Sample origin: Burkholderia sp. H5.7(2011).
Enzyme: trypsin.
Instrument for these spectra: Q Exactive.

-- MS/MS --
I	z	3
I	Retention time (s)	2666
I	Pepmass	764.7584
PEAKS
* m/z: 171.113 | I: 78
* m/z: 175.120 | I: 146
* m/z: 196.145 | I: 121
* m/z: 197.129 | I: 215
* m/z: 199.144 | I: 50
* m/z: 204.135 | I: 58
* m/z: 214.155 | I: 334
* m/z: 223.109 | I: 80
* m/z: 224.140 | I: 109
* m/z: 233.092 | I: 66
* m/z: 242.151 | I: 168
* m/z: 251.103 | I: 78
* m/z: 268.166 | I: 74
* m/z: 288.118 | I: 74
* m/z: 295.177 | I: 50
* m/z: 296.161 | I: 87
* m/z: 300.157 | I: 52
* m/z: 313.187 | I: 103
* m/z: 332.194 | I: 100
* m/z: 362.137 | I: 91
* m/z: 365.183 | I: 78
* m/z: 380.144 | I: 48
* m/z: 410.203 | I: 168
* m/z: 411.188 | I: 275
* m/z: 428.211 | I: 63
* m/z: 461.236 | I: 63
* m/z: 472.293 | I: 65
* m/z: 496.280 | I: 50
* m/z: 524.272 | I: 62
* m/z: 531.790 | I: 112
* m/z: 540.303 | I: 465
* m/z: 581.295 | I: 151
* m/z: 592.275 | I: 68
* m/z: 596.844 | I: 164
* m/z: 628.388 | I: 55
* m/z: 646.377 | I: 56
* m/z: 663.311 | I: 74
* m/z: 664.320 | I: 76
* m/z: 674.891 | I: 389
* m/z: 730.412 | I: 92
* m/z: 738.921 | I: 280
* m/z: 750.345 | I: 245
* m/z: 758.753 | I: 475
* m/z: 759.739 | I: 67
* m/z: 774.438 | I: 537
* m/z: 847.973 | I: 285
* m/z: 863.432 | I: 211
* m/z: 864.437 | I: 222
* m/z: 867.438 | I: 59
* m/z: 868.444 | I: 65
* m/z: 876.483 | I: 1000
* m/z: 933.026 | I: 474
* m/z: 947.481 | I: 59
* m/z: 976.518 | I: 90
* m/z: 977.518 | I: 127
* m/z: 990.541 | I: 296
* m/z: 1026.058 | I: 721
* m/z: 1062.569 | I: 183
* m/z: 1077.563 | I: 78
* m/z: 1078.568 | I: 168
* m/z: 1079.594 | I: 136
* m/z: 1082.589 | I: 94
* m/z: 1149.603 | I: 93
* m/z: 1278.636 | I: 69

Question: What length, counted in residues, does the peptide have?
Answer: Number of residues: 21.

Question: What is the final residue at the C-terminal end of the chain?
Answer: Arginine, i.e. R.

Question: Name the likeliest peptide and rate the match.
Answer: QLADLGFAQGVLPPQERPSLR, 0.99

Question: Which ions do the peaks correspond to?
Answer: 876.483 -> y16 2+; 1026.058 -> y19 2+; 774.438 -> y14 2+; 758.753 -> prec-H2O 3+; 933.026 -> y17 2+; 540.303 -> y9 2+; 674.891 -> y12 2+; 214.155 -> a2; 990.541 -> y18 2+; 847.973 -> y15 2+; 738.921 -> y13 2+; 411.188 -> b4-NH3; 1062.569 -> y9-NH3; 242.151 -> b2; 410.203 -> b4-H2O; 596.844 -> y10 2+; 581.295 -> b6-NH3; 175.120 -> y1; 1079.594 -> y9; 531.790 -> y9-NH3 2+; 224.140 -> b2-H2O; 313.187 -> b3; 1082.589 -> y20 2+; 730.412 -> y13-NH3 2+; 296.161 -> b3-NH3; 171.113 -> int. LG; 472.293 -> y4; 428.211 -> b4; 524.272 -> b5-NH3; 646.377 -> y11 2+; 628.388 -> y5; 300.157 -> int. LAD; 295.177 -> b3-H2O

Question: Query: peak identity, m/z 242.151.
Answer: m/z 242.151 is due to b2, that is, the first 2 residues (QL), charge 1+.